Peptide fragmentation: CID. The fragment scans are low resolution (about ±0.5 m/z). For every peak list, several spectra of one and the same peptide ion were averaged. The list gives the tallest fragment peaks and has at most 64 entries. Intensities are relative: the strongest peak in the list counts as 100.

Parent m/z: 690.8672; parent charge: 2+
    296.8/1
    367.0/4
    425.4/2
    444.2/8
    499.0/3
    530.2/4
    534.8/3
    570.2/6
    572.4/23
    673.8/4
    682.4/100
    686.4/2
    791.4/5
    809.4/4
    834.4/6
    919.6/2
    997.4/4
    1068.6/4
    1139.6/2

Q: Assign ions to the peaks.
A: 444.2 = y4 | 572.4 = y5 | 834.4 = y7 | 997.4 = y8 | 1068.6 = y9 | 534.8 = y9^2 | 1139.6 = y10 | 570.2 = y10^2 | 809.4 = b7 | 530.2 = b5-NH3 | 791.4 = b7-H2O | 919.6 = b8-H2O

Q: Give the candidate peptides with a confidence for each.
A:
- QLAAYFDKPTAR - 0.99

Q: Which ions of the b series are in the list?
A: b7.

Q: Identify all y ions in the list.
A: y4, y5, y7, y8, y9 and y10.